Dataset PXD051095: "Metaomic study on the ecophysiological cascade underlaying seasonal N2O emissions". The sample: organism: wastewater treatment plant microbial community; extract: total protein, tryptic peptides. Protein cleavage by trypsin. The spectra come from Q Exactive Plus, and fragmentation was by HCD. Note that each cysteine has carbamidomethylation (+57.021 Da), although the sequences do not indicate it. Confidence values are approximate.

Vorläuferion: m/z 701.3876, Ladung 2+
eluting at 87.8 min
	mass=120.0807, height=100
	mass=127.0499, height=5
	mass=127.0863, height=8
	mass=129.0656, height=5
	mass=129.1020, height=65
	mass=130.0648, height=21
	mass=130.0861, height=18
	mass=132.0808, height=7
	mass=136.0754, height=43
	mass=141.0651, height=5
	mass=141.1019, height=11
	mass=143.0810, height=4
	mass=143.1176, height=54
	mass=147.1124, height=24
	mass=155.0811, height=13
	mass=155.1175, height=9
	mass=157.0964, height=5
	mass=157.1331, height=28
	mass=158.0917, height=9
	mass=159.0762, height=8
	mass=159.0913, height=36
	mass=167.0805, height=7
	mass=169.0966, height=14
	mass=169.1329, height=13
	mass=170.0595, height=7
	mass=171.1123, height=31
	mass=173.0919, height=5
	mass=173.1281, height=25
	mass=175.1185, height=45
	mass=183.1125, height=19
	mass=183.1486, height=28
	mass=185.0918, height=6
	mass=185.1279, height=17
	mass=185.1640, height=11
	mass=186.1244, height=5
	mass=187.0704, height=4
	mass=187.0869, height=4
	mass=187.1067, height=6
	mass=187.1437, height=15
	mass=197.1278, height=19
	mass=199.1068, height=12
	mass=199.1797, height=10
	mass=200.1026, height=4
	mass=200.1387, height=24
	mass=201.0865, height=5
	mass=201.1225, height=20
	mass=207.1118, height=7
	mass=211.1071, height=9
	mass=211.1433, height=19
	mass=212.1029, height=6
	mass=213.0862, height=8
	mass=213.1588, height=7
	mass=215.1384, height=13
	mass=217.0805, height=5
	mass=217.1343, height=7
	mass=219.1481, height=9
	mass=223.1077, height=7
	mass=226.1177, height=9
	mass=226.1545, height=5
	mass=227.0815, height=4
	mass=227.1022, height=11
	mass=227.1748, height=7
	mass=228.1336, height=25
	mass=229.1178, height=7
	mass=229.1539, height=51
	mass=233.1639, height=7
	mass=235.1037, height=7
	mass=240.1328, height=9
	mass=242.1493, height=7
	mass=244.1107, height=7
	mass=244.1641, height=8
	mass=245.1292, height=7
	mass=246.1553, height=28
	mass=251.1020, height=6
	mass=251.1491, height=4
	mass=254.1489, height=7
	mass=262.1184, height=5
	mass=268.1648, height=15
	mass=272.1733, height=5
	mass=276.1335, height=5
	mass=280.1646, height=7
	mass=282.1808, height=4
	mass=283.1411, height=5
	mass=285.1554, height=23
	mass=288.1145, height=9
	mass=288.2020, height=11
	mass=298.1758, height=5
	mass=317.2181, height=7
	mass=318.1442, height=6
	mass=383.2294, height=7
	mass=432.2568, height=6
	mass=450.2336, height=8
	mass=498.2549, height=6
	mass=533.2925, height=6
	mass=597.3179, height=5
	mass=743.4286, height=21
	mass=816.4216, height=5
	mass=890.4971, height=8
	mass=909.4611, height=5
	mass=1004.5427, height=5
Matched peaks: 147.1124 is y1 +K, 317.2181 is y3 +AV, 533.2925 is y5 +SE, 743.4286 is y7 +PL, 890.4971 is y8 +F, 1004.5427 is y9 +N, 171.1123 is b2 +GL, 285.1554 is b3 +N, 129.1020 is y1-18, 130.0861 is y1-17, 229.1539 is y2-17, 143.1176 is a2, 280.1646 is internal-PLS-18, 298.1758 is internal-PLS, 498.2549 is internal-PLSEA, 120.0807 is immonium F
Rank 1: GLNLNFPLSEAVK
P(correct): 99%
Chemical formula: C64H104N16O19 | Measured neutral mass: 1400.761 Da | Residues whose order the peaks leave open: G1-L2, P7-L8, S9-E10, A11-V12